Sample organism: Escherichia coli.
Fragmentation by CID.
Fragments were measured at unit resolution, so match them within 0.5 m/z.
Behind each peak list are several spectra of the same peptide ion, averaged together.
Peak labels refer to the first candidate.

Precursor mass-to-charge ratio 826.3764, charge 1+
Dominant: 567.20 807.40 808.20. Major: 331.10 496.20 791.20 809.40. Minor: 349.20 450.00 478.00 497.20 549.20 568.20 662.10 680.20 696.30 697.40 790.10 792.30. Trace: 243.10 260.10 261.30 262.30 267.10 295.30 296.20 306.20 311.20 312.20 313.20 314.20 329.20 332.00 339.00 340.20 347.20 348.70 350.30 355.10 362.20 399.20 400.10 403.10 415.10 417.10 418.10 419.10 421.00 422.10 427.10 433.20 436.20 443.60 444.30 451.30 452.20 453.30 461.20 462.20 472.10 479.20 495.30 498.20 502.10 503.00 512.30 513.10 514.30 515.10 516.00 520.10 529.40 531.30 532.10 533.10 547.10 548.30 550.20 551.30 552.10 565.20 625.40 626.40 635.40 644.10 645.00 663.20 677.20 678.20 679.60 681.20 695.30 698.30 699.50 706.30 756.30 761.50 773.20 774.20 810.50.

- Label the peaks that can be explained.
  349.20 y3 +SDK; 496.20 y4 +F; 567.20 y5 +A; 260.10 b2 +MQ; 331.10 b3 +A; 680.20 b6 +FSD; 549.20 y5-H2O; 662.10 b6-H2O; 808.20 precursor-H2O; 350.30 y3+i; 497.20 y4+i; 550.20 y5-H2O+i; 568.20 y5+i; 681.20 b6+i

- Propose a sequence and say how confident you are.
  {"MQAFSDK": 0.99}

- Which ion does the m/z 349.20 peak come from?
  m/z 349.20 is y3: the last 3 residues (SDK), charge 1+.